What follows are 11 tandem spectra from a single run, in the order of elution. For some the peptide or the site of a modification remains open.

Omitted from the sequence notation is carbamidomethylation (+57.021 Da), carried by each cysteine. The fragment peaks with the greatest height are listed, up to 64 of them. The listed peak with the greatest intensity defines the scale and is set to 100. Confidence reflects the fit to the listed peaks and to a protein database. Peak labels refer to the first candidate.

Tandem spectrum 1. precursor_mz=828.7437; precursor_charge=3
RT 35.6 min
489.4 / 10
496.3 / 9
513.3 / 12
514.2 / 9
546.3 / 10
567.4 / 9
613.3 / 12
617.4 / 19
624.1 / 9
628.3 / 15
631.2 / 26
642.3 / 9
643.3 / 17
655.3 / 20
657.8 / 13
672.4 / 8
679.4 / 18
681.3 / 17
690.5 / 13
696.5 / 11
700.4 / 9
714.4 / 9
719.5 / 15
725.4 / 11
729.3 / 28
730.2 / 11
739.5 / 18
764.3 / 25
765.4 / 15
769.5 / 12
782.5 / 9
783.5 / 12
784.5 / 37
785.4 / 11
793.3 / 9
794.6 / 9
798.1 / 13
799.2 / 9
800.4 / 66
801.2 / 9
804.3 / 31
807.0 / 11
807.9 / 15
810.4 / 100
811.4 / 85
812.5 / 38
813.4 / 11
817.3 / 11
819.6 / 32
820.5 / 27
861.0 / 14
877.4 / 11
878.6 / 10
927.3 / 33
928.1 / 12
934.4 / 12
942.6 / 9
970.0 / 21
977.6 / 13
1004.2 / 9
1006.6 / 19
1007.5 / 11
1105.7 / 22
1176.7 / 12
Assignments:
y5 489.4
y6 546.3
b6-H2O 613.3
y7 617.4
b6 631.2
b16^2+ 739.5
y8 764.3
y8 isotope 765.4
b17^2+ 804.3
y9 877.4
y20^2+ 927.3
y10 1006.6
y10 isotope 1007.5
y11 1105.7
y12 1176.7
Sequence: TSTGFHPAGGASVHAVELM[+15.9949]AGTVGGR selected as M+1 (near certain)
Cleavages seen: 9 of 25 | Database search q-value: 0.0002 | Species: Cutibacterium granulosum

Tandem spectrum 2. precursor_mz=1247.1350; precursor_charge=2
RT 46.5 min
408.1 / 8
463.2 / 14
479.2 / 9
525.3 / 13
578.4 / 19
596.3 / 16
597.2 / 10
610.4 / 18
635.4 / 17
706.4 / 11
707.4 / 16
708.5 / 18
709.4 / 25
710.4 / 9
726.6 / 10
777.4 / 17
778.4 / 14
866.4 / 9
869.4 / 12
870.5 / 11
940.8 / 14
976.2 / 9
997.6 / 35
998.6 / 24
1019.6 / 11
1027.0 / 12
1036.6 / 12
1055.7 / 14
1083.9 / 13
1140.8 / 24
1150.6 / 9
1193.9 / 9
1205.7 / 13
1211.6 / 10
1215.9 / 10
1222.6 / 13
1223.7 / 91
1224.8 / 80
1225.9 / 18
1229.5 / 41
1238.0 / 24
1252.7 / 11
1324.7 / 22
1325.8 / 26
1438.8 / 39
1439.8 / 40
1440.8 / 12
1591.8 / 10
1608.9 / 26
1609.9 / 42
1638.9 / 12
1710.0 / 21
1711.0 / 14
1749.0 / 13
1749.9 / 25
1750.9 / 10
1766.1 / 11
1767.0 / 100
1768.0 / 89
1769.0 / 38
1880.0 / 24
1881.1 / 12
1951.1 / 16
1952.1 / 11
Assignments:
b6-NH3 525.3
b7-NH3 596.3
y5 635.4
y6 706.4
b8-H2O 708.5
b8-NH3 709.4
b8-NH3 isotope 710.4
b8 726.6
y7 777.4
y18^2+ or y8 940.8
y19^2+ 976.2
y9 997.6
y9 isotope 998.6
b12-H2O 1036.6
y22^2+ 1083.9
y11-H2O 1205.7
y11 1223.7
y11 isotope 1224.8
prec-H2O^2+ 1238.0
b14-NH3 1252.7
y12 1324.7
y13 1438.8
y13 isotope 1439.8
y15-NH3 1591.8
y15 1608.9
y16 1710.0
y16 isotope 1711.0
y17-NH3 1749.9
y17-NH3 isotope 1750.9
y17 1767.0
y17 isotope 1768.0
y18 1880.0
y18 isotope 1881.1
y19 1951.1
y19 isotope 1952.1
Sequence: VNLGGTAIGTGINTPEGYAATACRK selected as M+1 (likely); or VNLGGTAIGTGIN[+0.9840]TPEGYAATACRK (long shot)
Species: Cutibacterium granulosum

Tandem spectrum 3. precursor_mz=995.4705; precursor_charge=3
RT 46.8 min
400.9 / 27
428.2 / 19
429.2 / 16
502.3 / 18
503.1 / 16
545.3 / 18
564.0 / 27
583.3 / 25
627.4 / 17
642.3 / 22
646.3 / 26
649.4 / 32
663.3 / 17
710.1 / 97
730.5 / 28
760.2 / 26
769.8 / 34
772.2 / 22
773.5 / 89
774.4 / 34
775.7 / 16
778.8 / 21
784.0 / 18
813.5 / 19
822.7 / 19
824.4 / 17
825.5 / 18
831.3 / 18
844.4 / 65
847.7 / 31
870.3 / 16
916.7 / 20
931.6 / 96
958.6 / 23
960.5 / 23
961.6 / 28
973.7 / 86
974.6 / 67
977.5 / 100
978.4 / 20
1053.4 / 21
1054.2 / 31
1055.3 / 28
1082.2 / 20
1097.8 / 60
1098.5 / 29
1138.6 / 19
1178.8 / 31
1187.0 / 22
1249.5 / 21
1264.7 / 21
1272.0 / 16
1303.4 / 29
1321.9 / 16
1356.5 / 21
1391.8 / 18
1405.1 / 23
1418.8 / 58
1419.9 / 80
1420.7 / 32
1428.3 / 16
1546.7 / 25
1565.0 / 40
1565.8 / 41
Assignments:
y5 545.3
b6 627.4
y13^2+ 710.1
b22^3+ or y14-H2O^2+ 769.8
y7 773.5
y7 isotope 774.4
y14^2+ 778.8
b16^2+ 831.3
y8 844.4
b9-H2O 958.6
y18^2+ 960.5
y9 973.7
y9 isotope 974.6
y20^2+ 1053.4
y22^2+ 1178.8
y11 1264.7
y12 1321.9
b13 1356.5
y26^2+ or b27^2+ 1405.1
y13 1418.8
b15-H2O 1546.7
b15 1565.0
Sequence: SSGFTM[+15.9949]YSVSGHVAHPGQYEAPMGVTLR selected as M+2 (very likely)
Cleavages seen: 12 of 27 | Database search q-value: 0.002 | Species: Cutibacterium granulosum

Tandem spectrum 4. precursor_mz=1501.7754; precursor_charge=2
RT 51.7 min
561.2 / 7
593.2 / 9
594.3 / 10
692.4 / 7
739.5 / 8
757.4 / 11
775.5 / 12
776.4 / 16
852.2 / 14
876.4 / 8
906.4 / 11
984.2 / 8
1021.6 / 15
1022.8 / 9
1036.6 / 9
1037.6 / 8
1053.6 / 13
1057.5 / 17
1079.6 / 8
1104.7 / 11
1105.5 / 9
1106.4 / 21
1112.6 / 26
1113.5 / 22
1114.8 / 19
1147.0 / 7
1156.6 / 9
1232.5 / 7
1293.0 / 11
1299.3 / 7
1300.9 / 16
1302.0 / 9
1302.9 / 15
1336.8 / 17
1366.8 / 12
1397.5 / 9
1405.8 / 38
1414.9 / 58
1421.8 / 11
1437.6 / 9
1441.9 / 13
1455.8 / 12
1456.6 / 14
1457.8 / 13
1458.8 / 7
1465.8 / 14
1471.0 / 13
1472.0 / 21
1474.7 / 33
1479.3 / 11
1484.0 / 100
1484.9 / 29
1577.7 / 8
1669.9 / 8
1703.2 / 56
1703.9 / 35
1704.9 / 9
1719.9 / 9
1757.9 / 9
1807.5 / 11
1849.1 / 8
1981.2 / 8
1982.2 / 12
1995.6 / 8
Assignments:
b6 593.2
b7 692.4
y7-H2O 757.4
y7 775.5
b9 906.4
b10 1021.6
b10 isotope 1022.8
y10-NH3 1057.5
y11-NH3 1156.6
y14 1456.6
y14 isotope 1457.8
y18 1981.2
y18 isotope 1982.2
Sequence: SHGVVLVVDDDRRPLGLVSPDEADGIDR selected as M+1 (very likely)
Cleavages seen: 6 of 27 | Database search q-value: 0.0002

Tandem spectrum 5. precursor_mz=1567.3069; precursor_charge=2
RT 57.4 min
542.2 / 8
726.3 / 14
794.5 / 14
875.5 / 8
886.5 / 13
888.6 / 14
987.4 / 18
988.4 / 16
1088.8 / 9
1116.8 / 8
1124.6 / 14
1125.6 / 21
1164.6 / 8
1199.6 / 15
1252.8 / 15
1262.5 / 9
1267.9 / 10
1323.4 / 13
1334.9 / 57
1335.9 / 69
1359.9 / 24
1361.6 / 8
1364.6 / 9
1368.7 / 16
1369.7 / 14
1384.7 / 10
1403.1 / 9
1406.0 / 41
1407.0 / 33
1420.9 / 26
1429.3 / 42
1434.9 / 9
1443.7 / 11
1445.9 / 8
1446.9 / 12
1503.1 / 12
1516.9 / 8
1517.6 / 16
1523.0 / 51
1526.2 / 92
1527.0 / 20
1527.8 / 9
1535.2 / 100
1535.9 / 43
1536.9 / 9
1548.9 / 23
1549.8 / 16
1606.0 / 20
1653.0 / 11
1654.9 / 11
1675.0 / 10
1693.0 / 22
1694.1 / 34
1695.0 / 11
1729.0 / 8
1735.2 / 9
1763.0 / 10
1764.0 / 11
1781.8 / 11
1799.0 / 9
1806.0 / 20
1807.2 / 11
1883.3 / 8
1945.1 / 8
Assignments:
b5-H2O 542.2
a9 875.5
b9-NH3 886.5
y8 888.6
b10-NH3 987.4
y27^2+ 1323.4
y12 1334.9
y13 1406.0
y13 isotope 1407.0
y29^2+ 1429.3
y30^2+ 1503.1
y14-H2O 1516.9
y15 1606.0
y16-H2O 1675.0
y16 1693.0
b18 1729.0
y17 1806.0
Sequence: EM[+15.9949]PN[+0.9840]AQGGTTPGGIISAEAPIHVSNVQLVTK (toss-up); or EM[+15.9949]PNAQGGTTPGGIISAEAPIHVSNVQLVTK selected as M+1 (long shot); or EM[+15.9949]PNAQ[+0.9840]GGTTPGGIISAEAPIHVSNVQLVTK (long shot)
Species: Cutibacterium granulosum

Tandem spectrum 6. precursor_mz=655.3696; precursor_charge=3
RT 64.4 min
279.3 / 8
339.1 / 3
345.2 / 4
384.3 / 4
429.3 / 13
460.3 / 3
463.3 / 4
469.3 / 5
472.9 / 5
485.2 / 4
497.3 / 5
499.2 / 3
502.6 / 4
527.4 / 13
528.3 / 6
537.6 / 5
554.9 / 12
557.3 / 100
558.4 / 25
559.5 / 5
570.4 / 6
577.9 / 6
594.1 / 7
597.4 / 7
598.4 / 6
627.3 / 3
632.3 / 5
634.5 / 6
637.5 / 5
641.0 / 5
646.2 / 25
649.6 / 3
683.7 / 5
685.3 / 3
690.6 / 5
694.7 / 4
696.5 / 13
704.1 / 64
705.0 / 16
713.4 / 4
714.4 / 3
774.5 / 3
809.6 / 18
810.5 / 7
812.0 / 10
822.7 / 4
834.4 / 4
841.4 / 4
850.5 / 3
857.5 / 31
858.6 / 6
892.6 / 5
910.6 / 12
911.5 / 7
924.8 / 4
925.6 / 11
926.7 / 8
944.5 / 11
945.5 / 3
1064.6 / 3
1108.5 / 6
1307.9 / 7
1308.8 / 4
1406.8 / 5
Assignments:
y6^2+ 279.3
y5 460.3
y12^2+ 527.4
y6 557.3
y6 isotope 558.4
y13^2+ 577.9
b6 597.4
y14^2+ 634.5
b7 696.5
b15^2+ 704.1
y8 713.4
b8 809.6
b9-H2O 892.6
b9 910.6
b9 isotope 911.5
y20^2+ 925.6
b14 1307.9
b14 isotope 1308.8
b15 1406.8
Sequence: LLGAELVLTPGADGVPGANAK selected as M+1 (near certain)
Cleavages seen: 9 of 20 | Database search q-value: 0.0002 | Species: Cutibacterium granulosum

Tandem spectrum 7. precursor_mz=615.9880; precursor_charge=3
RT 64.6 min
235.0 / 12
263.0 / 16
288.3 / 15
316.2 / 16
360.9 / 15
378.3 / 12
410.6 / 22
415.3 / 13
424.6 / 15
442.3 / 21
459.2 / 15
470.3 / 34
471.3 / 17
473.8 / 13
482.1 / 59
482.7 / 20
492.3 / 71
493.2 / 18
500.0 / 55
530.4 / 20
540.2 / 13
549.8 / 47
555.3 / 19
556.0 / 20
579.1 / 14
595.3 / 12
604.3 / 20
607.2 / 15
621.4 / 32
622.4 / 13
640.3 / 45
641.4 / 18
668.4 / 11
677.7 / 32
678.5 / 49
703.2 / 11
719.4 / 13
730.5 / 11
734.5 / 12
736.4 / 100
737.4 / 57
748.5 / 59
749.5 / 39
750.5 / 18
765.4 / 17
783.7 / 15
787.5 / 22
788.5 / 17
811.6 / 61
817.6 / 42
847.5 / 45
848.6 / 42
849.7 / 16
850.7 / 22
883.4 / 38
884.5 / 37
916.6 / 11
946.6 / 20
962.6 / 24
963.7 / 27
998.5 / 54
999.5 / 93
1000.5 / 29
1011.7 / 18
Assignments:
y3-NH3 378.3
b8-H2O^2+ 415.3
b8^2+ 424.6
y7^2+ 442.3
b9^2+ 482.1
y4 492.3
y4 isotope 493.2
y8^2+ 500.0
b10^2+ 555.3
y5 621.4
y5 isotope 622.4
b12-H2O^2+ 668.4
b12^2+ 677.7
y6-NH3 719.4
b7-H2O 730.5
y6 736.4
y6 isotope 737.4
b7 or y13^2+ 748.5
b8 847.5
y7 883.4
b9 962.6
y8 998.5
Sequence: VLHDLGLVDFDEPFTK selected as M+1 (very likely)
Cleavages seen: 5 of 15 | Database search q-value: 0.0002 | Species: Cutibacterium granulosum

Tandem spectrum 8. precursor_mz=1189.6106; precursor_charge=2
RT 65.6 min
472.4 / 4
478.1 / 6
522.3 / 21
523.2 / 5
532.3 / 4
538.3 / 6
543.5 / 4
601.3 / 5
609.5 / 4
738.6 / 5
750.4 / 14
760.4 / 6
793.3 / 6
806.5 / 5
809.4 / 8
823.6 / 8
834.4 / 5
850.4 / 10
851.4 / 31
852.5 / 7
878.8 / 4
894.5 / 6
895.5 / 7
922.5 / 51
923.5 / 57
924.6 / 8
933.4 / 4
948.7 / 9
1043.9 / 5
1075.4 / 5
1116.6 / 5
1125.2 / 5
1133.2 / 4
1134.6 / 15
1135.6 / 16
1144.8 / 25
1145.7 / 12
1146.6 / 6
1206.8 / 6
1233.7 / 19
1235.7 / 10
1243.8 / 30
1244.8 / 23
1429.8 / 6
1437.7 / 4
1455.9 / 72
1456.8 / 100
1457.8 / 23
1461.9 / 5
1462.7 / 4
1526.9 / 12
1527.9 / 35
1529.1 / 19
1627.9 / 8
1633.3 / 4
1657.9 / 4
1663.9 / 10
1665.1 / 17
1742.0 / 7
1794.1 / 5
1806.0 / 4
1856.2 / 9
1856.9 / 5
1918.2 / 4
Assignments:
y4 522.3
y4 isotope 523.2
y6 750.4
a8 or y15-H2O^2+ 823.6
b8 851.4
b8 isotope 852.5
a9 894.5
b9 922.5
y17-H2O^2+ 923.5
y8 948.7
b11-H2O 1116.6
b11 1134.6
y10 1144.8
y10 isotope 1145.7
b12 1233.7
y11 1243.8
y11 isotope 1244.8
b14 1429.8
y13-H2O 1437.7
y13 1455.9
y14 1526.9
b16 1627.9
y15 1663.9
b18 1856.2
Sequence: IAESLAEHAPDVPVVVLDTMDR selected as M+1 (very likely)
Cleavages seen: 8 of 21 | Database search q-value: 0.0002 | Species: Cutibacterium granulosum

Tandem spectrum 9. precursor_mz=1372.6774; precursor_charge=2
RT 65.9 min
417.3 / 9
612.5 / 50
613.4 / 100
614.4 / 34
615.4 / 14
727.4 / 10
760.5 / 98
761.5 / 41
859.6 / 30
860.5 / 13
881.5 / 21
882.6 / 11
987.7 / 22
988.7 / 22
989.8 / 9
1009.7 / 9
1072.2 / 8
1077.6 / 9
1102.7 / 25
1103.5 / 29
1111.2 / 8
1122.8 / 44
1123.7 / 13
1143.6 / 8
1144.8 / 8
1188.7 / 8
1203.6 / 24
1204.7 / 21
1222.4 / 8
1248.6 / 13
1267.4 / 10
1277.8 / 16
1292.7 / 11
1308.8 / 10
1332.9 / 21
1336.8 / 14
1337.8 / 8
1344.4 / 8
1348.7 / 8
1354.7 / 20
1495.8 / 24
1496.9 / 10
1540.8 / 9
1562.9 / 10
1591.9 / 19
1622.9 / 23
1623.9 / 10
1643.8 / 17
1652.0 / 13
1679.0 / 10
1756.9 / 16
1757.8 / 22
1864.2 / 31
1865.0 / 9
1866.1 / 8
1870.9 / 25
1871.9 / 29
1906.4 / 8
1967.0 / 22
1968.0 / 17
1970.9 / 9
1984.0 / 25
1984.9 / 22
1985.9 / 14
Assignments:
y3 417.3
y5 613.4
y5 isotope 614.4
y6 760.5
y6 isotope 761.5
y7 859.6
y7 isotope 860.5
y8 or b9 987.7
y9 1102.7
y10 1203.6
y10 isotope 1204.7
b11 1248.6
y12 1495.8
y12 isotope 1496.9
b13 1540.8
y14 or b15 1756.9
y15 1870.9
y15 isotope 1871.9
b17-NH3 1967.0
b17-NH3 isotope 1968.0
b17 1984.0
b17 isotope 1984.9
Sequence: IAYLQQGVNNM[+15.9949]YETDQVFPVIER selected as M+1 (very likely); or IAYLQQGVNNM[+15.9949]YETDQ[+0.9840]VFPVIER (long shot)
Cleavages seen: 8 of 22 | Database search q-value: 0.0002 | Species: Cutibacterium granulosum

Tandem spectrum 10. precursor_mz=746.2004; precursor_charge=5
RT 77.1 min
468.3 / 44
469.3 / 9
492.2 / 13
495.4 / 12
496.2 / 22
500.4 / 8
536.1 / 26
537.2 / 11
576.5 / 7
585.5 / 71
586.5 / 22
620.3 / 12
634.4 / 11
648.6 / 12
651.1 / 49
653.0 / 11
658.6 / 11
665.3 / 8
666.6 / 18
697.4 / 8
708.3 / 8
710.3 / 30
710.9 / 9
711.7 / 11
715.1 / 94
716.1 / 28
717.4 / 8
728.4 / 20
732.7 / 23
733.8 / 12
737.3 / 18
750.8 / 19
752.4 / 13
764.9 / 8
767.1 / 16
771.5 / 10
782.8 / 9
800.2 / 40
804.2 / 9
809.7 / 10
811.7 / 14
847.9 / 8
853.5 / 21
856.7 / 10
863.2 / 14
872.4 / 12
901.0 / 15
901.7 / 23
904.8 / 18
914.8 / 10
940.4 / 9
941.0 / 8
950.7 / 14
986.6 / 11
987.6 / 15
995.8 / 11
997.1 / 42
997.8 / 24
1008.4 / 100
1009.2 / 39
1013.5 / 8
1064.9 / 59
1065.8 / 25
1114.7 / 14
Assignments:
y4 468.3
y4 isotope 469.3
y10-H2O^2+ 576.5
y10^2+ 585.5
y11^2+ 651.1
b7 697.4
b21^3+ 710.3
y12^2+ 715.1
y14^2+ 800.2
b18^2+ 901.0
b19^2+ 950.7
b20^2+ 1008.4
b21^2+ 1064.9
Sequence: SQVGIVIVSHSHELATAAVDLVAQMVSEETRPPVR selected as M+1 (likely); or SQVGIVIVSHSHELATAAVDLVAQ[+0.9840]MVSEETRPPVR (long shot); or SQ[+0.9840]VGIVIVSHSHELATAAVDLVAQMVSEETRPPVR (long shot)
Species: Cutibacterium granulosum

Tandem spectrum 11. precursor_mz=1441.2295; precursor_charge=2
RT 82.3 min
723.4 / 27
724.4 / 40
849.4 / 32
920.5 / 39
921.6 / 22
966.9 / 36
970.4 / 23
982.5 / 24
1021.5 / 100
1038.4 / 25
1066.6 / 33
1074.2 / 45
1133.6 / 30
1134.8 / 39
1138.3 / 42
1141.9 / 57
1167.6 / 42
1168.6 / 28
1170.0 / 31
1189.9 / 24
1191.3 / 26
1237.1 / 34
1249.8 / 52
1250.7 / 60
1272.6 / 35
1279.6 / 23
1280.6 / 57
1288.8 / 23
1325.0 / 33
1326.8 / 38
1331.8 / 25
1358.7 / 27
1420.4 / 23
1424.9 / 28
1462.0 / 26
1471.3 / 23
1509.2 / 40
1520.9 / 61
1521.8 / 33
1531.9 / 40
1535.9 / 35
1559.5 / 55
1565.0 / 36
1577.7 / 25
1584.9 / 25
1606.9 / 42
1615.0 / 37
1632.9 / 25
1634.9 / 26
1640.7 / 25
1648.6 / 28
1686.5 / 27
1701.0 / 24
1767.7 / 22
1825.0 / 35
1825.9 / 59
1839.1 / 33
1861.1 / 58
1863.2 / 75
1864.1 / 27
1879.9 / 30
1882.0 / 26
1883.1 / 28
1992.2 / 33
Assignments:
y8 849.4
y9 920.5
y9 isotope 921.6
y10 1021.5
b11 1133.6
y11 1134.8
y12 1249.8
y13-NH3 1331.8
y15 1520.9
y15 isotope 1521.8
b16 1632.9
b18 1861.1
y18 1863.2
y18 isotope 1864.1
y19 1992.2
Sequence: FATVAVSTLENN[+0.9840]LGDVDLTAQAASAFVR (toss-up); or FATVAVSTLEN[+0.9840]NLGDVDLTAQAASAFVR (long shot)

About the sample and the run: Sample organism: Cutibacterium granulosum DSM 20700. Protein digestion was performed with trypsin. Instrument: Orbitrap Fusion Lumos, CID. Fragment tolerance: 0.5 m/z.